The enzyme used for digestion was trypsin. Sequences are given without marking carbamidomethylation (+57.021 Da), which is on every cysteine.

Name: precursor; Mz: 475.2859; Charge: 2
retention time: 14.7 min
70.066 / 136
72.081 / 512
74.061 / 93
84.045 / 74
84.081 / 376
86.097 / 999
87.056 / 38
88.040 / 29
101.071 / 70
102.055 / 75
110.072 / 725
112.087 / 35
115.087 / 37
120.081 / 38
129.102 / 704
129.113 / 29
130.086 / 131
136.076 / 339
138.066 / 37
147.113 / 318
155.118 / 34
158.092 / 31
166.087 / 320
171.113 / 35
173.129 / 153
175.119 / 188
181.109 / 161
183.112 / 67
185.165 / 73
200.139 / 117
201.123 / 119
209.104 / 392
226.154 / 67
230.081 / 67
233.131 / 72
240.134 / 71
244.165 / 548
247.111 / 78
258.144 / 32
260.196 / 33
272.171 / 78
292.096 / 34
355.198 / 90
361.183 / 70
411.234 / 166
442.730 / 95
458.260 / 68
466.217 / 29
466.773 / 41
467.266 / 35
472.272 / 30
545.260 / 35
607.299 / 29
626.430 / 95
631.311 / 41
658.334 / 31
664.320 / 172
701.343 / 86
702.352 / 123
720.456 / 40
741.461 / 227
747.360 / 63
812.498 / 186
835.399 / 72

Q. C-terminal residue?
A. The residue is lysine (K).

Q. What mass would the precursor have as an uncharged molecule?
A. 948.557 Da, i.e. (m/z − 1.00728) × 2.

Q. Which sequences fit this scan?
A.
  HADILRPK: 90%

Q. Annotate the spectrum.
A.
m/z 147.113: y1
m/z 244.165: y2
m/z 626.430: y5
m/z 741.461: y6
m/z 812.498: y7
m/z 209.104: b2
m/z 129.102: y1-H2O
m/z 130.086: y1-NH3
m/z 226.154: y2-H2O
m/z 181.109: a2
m/z 466.773: prec-NH3++
m/z 70.066: imm(P)
m/z 84.081: imm(K-NH3)
m/z 86.097: imm(L/I)
m/z 88.040: imm(D)
m/z 110.072: imm(H)
m/z 112.087: imm(R-NH3)
m/z 129.113: imm(R)

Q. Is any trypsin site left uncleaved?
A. None present.

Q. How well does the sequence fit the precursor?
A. +7.1 ppm, based on a calculated m/z of 475.2825.